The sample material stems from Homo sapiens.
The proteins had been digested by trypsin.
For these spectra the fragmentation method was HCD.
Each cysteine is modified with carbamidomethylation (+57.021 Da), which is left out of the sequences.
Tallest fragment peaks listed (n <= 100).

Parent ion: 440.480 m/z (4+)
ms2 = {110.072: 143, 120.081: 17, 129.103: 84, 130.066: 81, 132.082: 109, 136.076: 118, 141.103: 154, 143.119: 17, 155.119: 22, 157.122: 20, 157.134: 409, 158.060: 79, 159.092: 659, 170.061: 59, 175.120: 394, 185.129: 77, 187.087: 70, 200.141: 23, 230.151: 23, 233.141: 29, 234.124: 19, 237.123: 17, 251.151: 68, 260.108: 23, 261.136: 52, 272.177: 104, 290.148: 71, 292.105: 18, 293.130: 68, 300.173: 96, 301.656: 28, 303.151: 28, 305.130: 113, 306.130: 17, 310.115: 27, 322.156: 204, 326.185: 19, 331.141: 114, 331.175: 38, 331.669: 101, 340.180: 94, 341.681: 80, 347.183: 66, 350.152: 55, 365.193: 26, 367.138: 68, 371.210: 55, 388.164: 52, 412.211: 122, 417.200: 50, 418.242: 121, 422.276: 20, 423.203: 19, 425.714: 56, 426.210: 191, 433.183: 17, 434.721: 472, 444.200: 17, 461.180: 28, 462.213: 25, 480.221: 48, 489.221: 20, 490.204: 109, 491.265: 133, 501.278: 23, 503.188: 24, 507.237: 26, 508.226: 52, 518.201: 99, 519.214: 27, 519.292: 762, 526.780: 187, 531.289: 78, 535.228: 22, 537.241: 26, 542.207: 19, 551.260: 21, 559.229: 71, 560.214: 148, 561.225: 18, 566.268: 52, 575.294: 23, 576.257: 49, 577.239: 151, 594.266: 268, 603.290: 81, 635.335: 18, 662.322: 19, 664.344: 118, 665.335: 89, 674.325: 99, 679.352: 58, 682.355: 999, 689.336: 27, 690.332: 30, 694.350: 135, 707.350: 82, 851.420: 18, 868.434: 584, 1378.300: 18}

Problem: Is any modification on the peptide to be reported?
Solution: None to report.

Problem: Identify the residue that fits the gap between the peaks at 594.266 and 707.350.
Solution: The peaks are 113.084 apart, matching leucine or isoleucine (L/I) with residue mass 113.084.

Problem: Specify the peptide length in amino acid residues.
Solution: A total of 15 residues.

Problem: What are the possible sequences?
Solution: NLHGDGLAIWYTKDR
Certainty: near certain, 99%

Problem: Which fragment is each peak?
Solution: 175.120 -> y1, 290.148 -> y2, 418.242 -> y3, 519.292 -> y4, 682.355 -> y5, 341.681 -> y5²⁺, 868.434 -> y6, 434.721 -> y6²⁺, 491.265 -> y7²⁺, 526.780 -> y8²⁺, 365.193 -> b3, 537.241 -> b5, 594.266 -> b6, 707.350 -> b7, 501.278 -> y4-H2O, 664.344 -> y5-H2O, 425.714 -> y6-H2O²⁺, 426.210 -> y6-NH3²⁺, 347.183 -> b3-H2O, 576.257 -> b6-H2O, 577.239 -> b6-NH3, 689.336 -> b7-H2O, 200.141 -> a2, 566.268 -> a6, 679.352 -> a7, 157.134 -> internal LA-CO, 185.129 -> internal LA, 230.151 -> internal TK, 251.151 -> internal LH, 272.177 -> internal IW-CO, 300.173 -> internal IW, 310.115 -> internal HGD, 322.156 -> internal WY-CO, 350.152 -> internal WY, 367.138 -> internal HGDG, 371.210 -> internal AIW, 423.203 -> internal LHGD, 110.072 -> immonium H, 136.076 -> immonium Y, 159.092 -> immonium W

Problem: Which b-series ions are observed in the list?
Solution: b3, b5, b6 and b7.

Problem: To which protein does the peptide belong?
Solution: VIP36-like protein (LMAN2L, Q9H0V9), residues 124 to 138.